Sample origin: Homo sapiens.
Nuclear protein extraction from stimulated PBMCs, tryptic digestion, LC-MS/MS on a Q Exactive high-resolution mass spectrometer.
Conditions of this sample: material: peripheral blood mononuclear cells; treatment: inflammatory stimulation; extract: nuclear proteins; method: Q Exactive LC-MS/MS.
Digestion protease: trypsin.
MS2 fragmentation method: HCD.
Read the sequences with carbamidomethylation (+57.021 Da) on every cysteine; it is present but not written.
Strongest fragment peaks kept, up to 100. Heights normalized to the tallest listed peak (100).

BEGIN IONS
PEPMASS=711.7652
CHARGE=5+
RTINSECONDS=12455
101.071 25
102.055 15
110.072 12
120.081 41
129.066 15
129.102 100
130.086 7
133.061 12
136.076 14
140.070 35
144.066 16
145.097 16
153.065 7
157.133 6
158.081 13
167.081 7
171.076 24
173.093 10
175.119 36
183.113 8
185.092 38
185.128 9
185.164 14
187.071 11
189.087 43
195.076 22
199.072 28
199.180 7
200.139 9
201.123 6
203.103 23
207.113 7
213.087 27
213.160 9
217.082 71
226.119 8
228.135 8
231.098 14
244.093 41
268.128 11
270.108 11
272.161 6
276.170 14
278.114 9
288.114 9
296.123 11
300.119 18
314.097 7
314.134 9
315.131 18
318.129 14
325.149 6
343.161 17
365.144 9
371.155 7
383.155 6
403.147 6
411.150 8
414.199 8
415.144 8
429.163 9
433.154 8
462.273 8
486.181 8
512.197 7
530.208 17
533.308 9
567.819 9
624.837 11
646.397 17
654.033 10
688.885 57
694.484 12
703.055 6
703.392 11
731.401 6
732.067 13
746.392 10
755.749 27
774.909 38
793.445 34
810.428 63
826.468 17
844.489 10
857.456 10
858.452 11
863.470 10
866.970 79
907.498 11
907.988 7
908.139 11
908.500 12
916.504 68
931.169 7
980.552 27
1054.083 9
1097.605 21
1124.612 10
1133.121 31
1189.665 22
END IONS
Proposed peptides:
* ETTDTDTADQVIASFKVLAGDKNFITAEELRR (prob. 0.99)
Modifications: none | Elemental formula: C153H248N42O55 | Precursor error: -0.1 ppm | Protein match: Alpha-actinin-4 (ACTN4, O43707) | Position in protein: 838-869 | Taxon: Homo sapiens | Neutral mass: 3553.790 Da | Stretches of unproven order: E1-T2, T3-T7, D9-Q10, F24-R31
Ion assignments: y1 (175.12), y9^2 (567.82), y10^2 (624.84), y11^2 (688.89), y12^2 (746.39), y13^2 (774.91), y14^2 (810.43), y15^2 (866.97), y16^2 (916.50), y17^2 (980.55), y17^3 (654.03), y18^2 (1054.08), y18^3 (703.06), y19^2 (1097.61), y19^3 (732.07), y20^2 (1133.12), y20^3 (755.75), y21^2 (1189.67), y21^3 (793.45), y22^3 (826.47), y24^3 (907.50), y25^3 (931.17), b2 (231.10), y7-NH3 (857.46), y15-NH3^2 (858.45), y16-NH3^2 (907.99), y20-NH3^2 (1124.61), b2-H2O (213.09), b3-H2O (314.13), b4-H2O (429.16), b5-H2O (530.21), a1 (102.06), a2 (203.10), int(AG) (129.07), int(TA-CO) (145.10), int(IA-CO) (157.13), int(TA) (173.09), int(IA) (185.13), int(VI-CO) (185.16), int(AD) (187.07), int(TD-CO) (189.09), int(TD-H2O) (199.07), int(QV-CO) (200.14), int(VI) (213.16), int(TD) (217.08), int(QV) (228.14), int(DQ) (244.09), int(IAS) (272.16), int(FK) (276.17), int(TTD-H2O) (300.12), int(ADQ) (315.13), int(TTD) (318.13), int(DQV) (343.16), int(DTAD) (403.15), int(ADQV) (414.20), int(TDTD) (433.15), int(SFKV) (462.27), immonium Q (101.07), immonium F (120.08), y18^3 13C (703.39)